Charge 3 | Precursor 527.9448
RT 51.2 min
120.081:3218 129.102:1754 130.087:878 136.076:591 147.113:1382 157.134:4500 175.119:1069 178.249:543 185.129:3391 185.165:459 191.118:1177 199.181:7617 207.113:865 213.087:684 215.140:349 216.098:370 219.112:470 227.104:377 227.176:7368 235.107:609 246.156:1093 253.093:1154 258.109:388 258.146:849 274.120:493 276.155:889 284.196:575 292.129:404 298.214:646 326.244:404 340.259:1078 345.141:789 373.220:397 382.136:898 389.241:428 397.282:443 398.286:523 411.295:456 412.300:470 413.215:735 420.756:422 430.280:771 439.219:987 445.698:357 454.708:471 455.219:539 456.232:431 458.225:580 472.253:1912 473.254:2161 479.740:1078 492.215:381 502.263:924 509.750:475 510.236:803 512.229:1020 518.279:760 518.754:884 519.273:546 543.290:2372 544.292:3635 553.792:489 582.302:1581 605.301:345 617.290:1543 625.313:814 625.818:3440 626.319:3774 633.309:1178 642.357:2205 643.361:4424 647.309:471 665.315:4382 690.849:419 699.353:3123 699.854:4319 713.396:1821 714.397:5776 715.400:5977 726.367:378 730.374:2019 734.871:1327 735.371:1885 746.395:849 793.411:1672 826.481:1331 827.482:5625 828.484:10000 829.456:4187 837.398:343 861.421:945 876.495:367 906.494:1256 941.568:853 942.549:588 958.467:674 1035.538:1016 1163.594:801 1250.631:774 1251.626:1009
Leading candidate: LAFSGAELKPEYEK, confident, 99%
PTMs: none; Calculated mass: 1580.8086 Da; Explained intensity: 33%; Bonds covered: 12 of 13; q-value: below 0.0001; Organism: Moorella thermoacetica; Neutral mass: 1580.813 Da; Order not shown by the fragments: P10-E11
Identified fragments:
imm(F): 120.08
y1-H2O: 129.10
y1-NH3: 130.09
imm(Y): 136.08
y1: 147.11
a2: 157.13
b2: 185.13
int(SGA): 216.10
int(GAE): 258.11
y2-H2O: 258.15
int(FSG-H2O): 274.12
y2: 276.16
int(FSG): 292.13
int(SGAE): 345.14
y3: 439.22
y9^2: 553.79
y10^2: 582.30
y11^2: 625.82
y11^2 isotope: 626.32
y5-H2O: 647.31
y5: 665.32
y12^2: 699.35
y12^2 isotope: 699.85
y13^2: 734.87
y13^2 isotope: 735.37
y6: 793.41
y7: 906.49
y8: 1035.54
y10: 1163.59
y11: 1250.63
y11 isotope: 1251.63
Further peaks fit a co-eluting peptide: ILLAVAPEAR (2+), giving y1 175.12, b2 227.18, y2 246.16, b3 340.26, b4 411.30, y4 472.25, y5 543.29, y6 642.36, y7 713.40, y8 826.48

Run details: Sample origin: Moorella thermoacetica ATCC 39073. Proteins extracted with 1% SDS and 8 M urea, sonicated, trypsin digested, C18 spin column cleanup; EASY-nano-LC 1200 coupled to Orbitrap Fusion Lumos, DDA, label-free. Experimental condition: strain: ATCC 39073. The digesting enzyme was trypsin. The peptide ions were fragmented by HCD; the mass spectrometer was Orbitrap Fusion Lumos.